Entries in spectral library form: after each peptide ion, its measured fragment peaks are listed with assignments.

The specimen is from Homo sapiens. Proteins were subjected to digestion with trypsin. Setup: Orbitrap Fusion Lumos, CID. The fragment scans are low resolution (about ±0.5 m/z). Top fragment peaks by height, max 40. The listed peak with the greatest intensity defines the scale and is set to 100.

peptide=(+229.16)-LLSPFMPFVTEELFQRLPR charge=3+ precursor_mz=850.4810
343.12|17 b1,
456.24|19 b2,
465.36|14 y7 2+,
529.85|14 y8 2+,
543.21|21 b3,
647.15|8,
717.26|15,
763.20|14,
787.39|21 b5,
788.35|8 b5 isotope,
799.25|12 y6-NH3,
816.48|13 y13 2+ or y6,
828.50|8,
829.84|8,
832.43|10,
835.67|13,
836.40|10,
841.59|11,
912.36|9 y7-NH3,
918.34|41 b6,
919.40|20 b6 isotope,
1004.07|77 y16 2+,
1004.91|24,
1038.77|9,
1047.57|70 y17 2+,
1048.47|18,
1083.14|24 b16 2+,
1083.85|11,
1104.17|100 y18 2+,
1104.86|33,
1139.66|20 b17 2+,
1144.24|12,
1160.69|19,
1161.49|15,
1188.66|15,
1196.24|31,
1197.16|79,
1198.16|62,
1271.45|9,
1272.48|7
Confidence: 99%

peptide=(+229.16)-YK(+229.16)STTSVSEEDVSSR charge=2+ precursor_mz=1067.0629
448.17|55 y4,
563.25|19 y5,
692.23|18 y6,
750.36|15 b2,
837.34|10 b3,
843.23|41 b11 2+,
870.88|16 y14 2+,
892.79|14 b12 2+,
908.28|16 y8,
936.37|9 b13 2+,
988.16|31,
989.03|21,
1036.09|11,
1036.95|26,
1039.50|11 b5,
1042.95|9,
1044.91|39,
1048.71|17,
1049.38|10,
1051.96|12,
1057.97|41 parent-H2O 2+,
1094.31|11 y10,
1195.44|10 y11,
1225.54|15 b7,
1296.38|12 y12,
1383.46|30 y13,
1441.61|24 b9,
1570.75|24 b10,
1684.89|13,
1685.71|100 b11,
1686.67|18 b11 isotope,
1740.75|9 y14,
1784.70|9 b12,
1903.67|10,
1958.69|10,
1974.75|16,
1975.74|33,
1976.73|20,
1977.64|14,
1978.62|13
Confidence: 99%